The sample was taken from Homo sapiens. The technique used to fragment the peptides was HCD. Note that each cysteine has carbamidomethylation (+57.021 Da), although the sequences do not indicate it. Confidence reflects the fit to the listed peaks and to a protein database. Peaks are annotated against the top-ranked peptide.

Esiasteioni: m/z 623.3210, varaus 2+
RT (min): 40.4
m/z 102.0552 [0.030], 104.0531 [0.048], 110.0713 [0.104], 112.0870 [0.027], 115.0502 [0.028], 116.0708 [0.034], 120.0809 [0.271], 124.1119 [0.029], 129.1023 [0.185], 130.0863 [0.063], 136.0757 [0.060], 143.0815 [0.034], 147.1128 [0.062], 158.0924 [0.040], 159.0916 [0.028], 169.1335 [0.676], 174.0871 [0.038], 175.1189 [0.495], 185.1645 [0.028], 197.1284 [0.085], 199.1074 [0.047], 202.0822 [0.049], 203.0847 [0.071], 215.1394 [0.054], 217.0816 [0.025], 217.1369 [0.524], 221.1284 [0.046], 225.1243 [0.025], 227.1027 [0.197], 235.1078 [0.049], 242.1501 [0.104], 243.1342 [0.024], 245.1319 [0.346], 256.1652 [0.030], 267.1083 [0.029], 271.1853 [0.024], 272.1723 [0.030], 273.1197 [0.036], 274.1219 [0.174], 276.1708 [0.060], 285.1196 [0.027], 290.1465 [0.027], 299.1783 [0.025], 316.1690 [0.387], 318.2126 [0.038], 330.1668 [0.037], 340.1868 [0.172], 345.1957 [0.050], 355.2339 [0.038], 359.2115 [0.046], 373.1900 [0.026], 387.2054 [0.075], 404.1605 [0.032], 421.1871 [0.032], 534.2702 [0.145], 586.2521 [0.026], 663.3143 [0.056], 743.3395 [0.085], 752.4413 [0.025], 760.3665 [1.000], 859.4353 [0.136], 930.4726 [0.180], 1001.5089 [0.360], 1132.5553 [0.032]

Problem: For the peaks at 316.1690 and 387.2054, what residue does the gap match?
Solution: The gap equals 71.0364 and corresponds to alanine (A), which has a residue mass of 71.0371.

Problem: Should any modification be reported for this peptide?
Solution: No modifications to list.

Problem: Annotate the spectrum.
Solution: 175.1189: y1; 290.1465: y2; 421.1871: y3; 534.2702: y4; 663.3143: y5; 760.3665: y6; 859.4353: y7; 930.4726: y8; 1001.5089: y9; 1132.5553: y10; 245.1319: b2; 316.1690: b3; 387.2054: b4; 158.0924: y1-NH3; 273.1197: y2-NH3; 404.1605: y3-NH3; 743.3395: y6-NH3; 217.1369: a2; 359.2115: a4; 143.0815: int(AA); 169.1335: int(VP-CO); 197.1284: int(VP); 199.1074: int(PE-CO); 203.0847: int(MA); 215.1394: int(EI-CO); 225.1243: int(EI-H2O); 227.1027: int(PE); 242.1501: int(AAV); 243.1342: int(EI); 274.1219: int(MAA); 340.1868: int(PEI); 373.1900: int(MAAV); 586.2521: int(PEIMD); 102.0552: imm. E; 104.0531: imm. M; 112.0870: imm. R-NH3

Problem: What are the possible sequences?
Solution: LMAAVPEIMDR
Reliability: firm, 99%

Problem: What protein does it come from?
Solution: Fatty acid CoA ligase Acsl3 (ACSL3, O95573), residues 379 to 389; it is shared, with other genes numbering 1.

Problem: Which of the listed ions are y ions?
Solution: y1, y2, y3, y4, y5, y6, y7, y8, y9 and y10.

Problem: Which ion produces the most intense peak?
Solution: m/z 760.3665 is identified as y6, representing the last 6 residues (PEIMDR), charge 1+.